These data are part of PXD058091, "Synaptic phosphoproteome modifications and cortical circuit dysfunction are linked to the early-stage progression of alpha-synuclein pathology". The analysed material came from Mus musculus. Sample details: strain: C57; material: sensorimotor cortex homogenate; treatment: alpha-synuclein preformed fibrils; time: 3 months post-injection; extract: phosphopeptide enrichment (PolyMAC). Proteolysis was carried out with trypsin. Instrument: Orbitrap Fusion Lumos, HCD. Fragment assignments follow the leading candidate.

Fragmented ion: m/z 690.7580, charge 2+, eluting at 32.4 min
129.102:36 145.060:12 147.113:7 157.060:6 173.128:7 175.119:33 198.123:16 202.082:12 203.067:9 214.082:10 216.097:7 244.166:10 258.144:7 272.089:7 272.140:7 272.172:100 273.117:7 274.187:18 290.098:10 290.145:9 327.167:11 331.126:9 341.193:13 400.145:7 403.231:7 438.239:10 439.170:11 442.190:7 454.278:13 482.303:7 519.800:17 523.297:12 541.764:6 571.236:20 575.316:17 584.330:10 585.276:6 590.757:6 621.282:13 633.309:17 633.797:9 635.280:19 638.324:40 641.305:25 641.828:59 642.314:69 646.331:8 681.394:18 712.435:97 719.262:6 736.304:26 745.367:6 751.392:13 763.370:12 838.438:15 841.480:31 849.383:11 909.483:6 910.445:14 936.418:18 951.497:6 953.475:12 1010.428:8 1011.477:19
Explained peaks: y1 (175.119) | y2 (272.172) | y3 (439.170) | b2 (145.060) | y3-H3PO4 (341.193) | y4-H3PO4 (454.278) | y6-H3PO4 (736.304) | y7-H3PO4 (849.383) | y8-H3PO4 (936.418) | b3-H2O (214.082) | int. SSD-H2O (272.089) | int. SSD (290.098)
Peptide: GSSDSLDS[+79.9663]LS[+79.9663]PR, 0.99
Modified residues: phosphorylation on S8 and phosphorylation on S10; Formula: C48H83N15O28P2; Monoisotopic mass: 1379.5007 Da; Error: +0.5 ppm; Cleavages seen: 4 of 11; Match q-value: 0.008; Neutral mass: 1379.501 Da; Residues the ladder does not order: G1-S2, S3-L9